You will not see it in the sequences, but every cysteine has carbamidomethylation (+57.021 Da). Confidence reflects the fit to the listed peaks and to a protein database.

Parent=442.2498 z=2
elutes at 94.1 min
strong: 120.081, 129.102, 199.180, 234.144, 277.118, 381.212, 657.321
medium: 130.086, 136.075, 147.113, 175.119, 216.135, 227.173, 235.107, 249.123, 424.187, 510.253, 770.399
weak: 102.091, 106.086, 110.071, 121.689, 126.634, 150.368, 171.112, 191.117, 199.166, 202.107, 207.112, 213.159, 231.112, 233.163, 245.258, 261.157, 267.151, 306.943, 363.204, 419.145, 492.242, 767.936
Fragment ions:
ion	m/z
a2	199.180
F immonium	120.081
y5	657.321
internal FE	277.118
y3	381.212
y2	234.144
y1-H2O	129.102
y1	147.113
internal FE-CO	249.123
y2-H2O	216.135
b2	227.173
y1-NH3	130.086
y4	510.253
y6	770.399
internal FS	235.107
internal FEF	424.187
y4-H2O	492.242
internal FS-CO	207.112
y3-H2O	363.204
internal LF	261.157
internal LF-CO	233.163
Sequence: LLFEFSK (confidence 99%)
Mods: none | Elemental formula: C44H66N8O11 | Theoretical neutral mass: 882.4851 Da | Mass error: -0.1 ppm | Share of listed intensity explained: 88% | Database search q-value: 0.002 | From protein: Histone chaperone (DASC09_061340, A0AAV5QXG1) | Neutral mass: 882.485 Da

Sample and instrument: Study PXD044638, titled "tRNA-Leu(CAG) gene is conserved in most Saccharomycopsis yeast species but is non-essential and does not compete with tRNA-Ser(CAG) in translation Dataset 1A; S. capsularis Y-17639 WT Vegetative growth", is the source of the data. Species of origin: Saccharomycopsis capsularis. The study tests whether the conserved tRNA-Leu(CAG) gene in Saccharomycopsis yeasts leads to leucine translation of CUG codons, which are normally read as serine. This dataset holds proteomics of wild-type S. capsularis grown vegetatively on YPD agar, measured as whole cell lysates or pseudo-fractions. The sample: strain: NRRL Y-17639; genotype: wild type; material: cells; medium: YPD agar; time: vegetative growth, 3 days. enzyme=trypsin. Instrument: Q Exactive (fragmentation by HCD).